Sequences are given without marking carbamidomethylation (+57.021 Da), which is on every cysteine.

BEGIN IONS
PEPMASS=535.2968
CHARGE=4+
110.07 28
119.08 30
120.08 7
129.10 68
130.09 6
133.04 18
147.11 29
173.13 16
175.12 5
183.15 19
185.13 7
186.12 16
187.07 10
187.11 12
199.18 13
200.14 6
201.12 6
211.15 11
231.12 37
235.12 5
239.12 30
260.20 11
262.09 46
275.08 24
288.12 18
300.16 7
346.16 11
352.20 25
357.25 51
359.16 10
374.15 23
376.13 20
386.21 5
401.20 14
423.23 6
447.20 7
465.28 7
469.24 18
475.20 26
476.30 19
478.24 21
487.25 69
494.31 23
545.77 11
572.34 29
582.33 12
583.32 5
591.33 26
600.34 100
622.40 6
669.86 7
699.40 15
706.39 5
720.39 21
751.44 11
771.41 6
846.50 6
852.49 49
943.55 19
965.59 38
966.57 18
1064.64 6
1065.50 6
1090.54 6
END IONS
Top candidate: KATGEIVTCNVITEKHPLK, almost certain
Precursor mass error: +0.7 ppm
Backbone bonds with an ion: 14 of 18
Protein match: 60S ribosomal protein L20 (NCU08389, V5IQT8)
Neutral mass: 2137.158 Da
Residues the ladder does not order: K1-A2, T3-E5, C9-N10
Interpreted peaks: 110.07 -> imm H, 129.10 -> y1-H2O, 130.09 -> y1-NH3, 133.04 -> imm C(cam), 147.11 -> y1, 173.13 -> VT-CO internal, 183.15 -> PL-CO internal, 187.07 -> GE internal, 200.14 -> b2, 201.12 -> VT internal, 211.15 -> PL internal, 235.12 -> b5-H2O^2, 260.20 -> y2, 262.09 -> TC internal, 275.08 -> CN internal, 288.12 -> TGE internal, 300.16 -> GEI internal, 357.25 -> y3, 359.16 -> ATGE internal, 374.15 -> CNV internal, 376.13 -> TCN internal, 401.20 -> TGEI internal, 469.24 -> b5-H2O, 475.20 -> VTCN internal, 476.30 -> y4-H2O, 487.25 -> b5, 494.31 -> y4, 572.34 -> a6, 582.33 -> b6-H2O, 583.32 -> b6-NH3, 600.34 -> b6, 622.40 -> y5, 669.86 -> y11^2, 699.40 -> b7, 720.39 -> y12^2, 751.44 -> y6, 852.49 -> y7, 965.59 -> y8, 1064.64 -> y9

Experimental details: Species of origin: Neurospora crassa. Recorded for this sample: strain: FGSC 2489; genotype: wild type; medium: Vogel's salts, pre-grown on 2% sucrose; treatment: D-xylose; dose: 2 mM; time: 2 minute. Proteolysis was carried out with trypsin. The instrument in this experiment was Q Exactive.